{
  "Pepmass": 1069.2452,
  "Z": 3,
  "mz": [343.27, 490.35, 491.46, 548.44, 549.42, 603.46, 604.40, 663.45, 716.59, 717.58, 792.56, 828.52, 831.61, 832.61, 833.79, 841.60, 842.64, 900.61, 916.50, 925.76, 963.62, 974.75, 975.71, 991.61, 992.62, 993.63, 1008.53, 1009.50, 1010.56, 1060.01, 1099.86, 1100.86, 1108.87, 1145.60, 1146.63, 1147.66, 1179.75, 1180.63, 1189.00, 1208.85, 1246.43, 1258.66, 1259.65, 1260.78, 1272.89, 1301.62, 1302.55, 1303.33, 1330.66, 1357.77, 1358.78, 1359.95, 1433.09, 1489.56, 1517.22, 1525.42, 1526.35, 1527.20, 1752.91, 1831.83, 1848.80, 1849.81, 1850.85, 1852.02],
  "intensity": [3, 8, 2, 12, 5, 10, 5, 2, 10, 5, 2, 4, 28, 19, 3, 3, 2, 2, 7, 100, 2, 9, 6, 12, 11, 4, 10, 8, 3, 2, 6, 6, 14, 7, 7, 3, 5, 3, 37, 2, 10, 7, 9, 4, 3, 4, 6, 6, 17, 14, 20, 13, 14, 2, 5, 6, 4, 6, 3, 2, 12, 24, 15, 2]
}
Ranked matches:
* (+229.16)-IFLIDC(+57.02)PGIVPPSSK(+229.16)DSEEDILFR [very strong, 99%]
Elemental formula: C140[13C]8H235N31[15N]2O43S | Bonds covered: 12 of 23 | Source protein: Nucleolar GTP-binding protein 2 (NOG2, P53742) | Taxon: Saccharomyces cerevisiae | Precursor neutral mass: 3204.714 Da | Order not shown by the fragments: P7-G8, P11-D16, S17-E19, I21-R24
Marked peaks:
b1	343.27
b2	490.35
b2 isotope	491.46
y4	548.44
y4 isotope	549.42
b3	603.46
b3 isotope	604.40
y5	663.45
b4	716.59
b4 isotope	717.58
b5	831.61
b5 isotope	832.61
a6	963.62
y15^2	974.75
b6	991.61
y8	1008.53
b8	1145.60
b8 isotope	1146.63
b9	1258.66
b10	1357.77
y22^2	1358.78

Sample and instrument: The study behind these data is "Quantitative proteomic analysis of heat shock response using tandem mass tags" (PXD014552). Species sampled: Saccharomyces cerevisiae. Experimental condition: run type: fraction series; method: TMT 2-plex, multinotch SPS-MS3, Orbitrap Fusion; fraction: super-fraction 12. The fragment scans are low resolution (about ±0.5 m/z).